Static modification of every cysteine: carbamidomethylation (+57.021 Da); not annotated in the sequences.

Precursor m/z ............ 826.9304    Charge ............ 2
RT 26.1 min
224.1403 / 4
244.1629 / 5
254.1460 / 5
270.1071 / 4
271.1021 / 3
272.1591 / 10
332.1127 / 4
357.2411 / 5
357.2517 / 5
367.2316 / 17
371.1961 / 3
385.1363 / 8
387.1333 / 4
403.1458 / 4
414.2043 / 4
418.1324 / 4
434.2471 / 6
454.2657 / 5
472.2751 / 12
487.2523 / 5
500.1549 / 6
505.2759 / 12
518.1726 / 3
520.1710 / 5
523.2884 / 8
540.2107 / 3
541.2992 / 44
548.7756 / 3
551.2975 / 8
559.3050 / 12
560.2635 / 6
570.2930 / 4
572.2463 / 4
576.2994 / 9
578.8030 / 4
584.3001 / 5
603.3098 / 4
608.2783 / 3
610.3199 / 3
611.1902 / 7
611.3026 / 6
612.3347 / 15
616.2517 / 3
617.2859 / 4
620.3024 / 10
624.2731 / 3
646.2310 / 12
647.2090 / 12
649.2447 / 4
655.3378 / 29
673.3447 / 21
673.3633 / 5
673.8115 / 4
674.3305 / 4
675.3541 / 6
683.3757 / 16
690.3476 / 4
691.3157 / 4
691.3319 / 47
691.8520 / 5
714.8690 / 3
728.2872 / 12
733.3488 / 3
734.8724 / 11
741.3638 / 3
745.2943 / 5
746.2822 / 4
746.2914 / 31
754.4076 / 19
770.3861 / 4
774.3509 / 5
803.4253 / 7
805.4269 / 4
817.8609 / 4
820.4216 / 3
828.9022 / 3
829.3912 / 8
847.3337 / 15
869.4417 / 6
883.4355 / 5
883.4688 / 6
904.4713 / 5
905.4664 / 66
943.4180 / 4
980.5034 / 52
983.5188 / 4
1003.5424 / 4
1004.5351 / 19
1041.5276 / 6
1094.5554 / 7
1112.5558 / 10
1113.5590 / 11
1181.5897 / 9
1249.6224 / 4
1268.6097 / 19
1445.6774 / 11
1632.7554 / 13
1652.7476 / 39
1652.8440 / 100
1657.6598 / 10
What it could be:
1) LASLSSNPEAAAPAEPK (0.99)
Molecular formula: C71H117N19O26; Explained intensity: 43%; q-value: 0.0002; Protein match: Small ribosomal subunit protein uS9 (rpsI, B8H554); Neutral mass: 1651.846 Da; Order not fixed by the main ion series: P13-E15, P16-K17
Peak annotations: y2 (244.1629), b3-18 (254.1460), b3 (272.1591), b4-18 (367.2316), b5-18 (454.2657), b5 (472.2751), y5-18 (523.2884), y5 (541.2992), b6 (559.3050), y6 (612.3347), b7-18 (655.3378), b7 (673.3447), y7 (683.3757), y15^2 (734.8724), y8 (754.4076), y16^2 (770.3861), y9 (883.4355), y10 (980.5034), b11 (1041.5276), y11 (1094.5554), b12 (1112.5558), b12 M+1 (1113.5590), y12 (1181.5897), y13 (1268.6097), parent (1652.8440)

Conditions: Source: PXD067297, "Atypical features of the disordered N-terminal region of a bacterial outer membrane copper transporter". This sample is of Caulobacter vibrioides NA1000 origin. Experimental condition: strain: NA1000; medium: PYE. Proteolysis: trypsin. Data were collected on timsTOF Pro.